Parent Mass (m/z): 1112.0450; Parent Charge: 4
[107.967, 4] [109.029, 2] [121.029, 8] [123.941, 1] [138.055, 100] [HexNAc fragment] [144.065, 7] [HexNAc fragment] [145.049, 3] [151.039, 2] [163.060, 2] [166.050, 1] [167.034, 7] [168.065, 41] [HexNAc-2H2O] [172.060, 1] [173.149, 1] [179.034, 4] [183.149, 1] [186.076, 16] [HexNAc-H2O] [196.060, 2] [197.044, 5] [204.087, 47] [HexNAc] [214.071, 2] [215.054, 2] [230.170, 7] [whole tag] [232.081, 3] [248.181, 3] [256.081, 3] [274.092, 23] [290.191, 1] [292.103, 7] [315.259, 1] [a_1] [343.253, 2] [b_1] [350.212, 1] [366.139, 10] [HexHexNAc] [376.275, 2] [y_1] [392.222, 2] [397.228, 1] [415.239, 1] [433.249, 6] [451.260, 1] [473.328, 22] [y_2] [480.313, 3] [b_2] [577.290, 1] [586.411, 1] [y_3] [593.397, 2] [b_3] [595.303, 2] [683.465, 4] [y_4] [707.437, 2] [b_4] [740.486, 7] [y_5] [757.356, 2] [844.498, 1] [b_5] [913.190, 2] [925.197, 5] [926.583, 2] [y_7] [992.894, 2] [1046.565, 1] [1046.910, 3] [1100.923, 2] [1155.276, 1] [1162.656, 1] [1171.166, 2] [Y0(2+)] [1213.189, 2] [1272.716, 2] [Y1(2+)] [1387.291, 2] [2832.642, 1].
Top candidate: [+229.1629]-LHINHNNLTESVGPLPK[+229.1629] carrying about 2102 Da of N-glycan of unsettled composition, taking the precursor as the M+2 isotope peak (prob. 90%)
Observed mass: 4444.151 Da

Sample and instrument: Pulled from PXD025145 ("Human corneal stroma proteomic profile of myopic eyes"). The sample comes from Homo sapiens. Conditions of this sample: run type: fraction series; material: corneal stroma tissue (surgical lenticule); clinical group: myopia; tmt channels: low myopia (3 pools) and high myopia (3 pools); fraction: fraction 11. Digestion was done with trypsin. Fragment spectra were generated by HCD and measured on Q Exactive.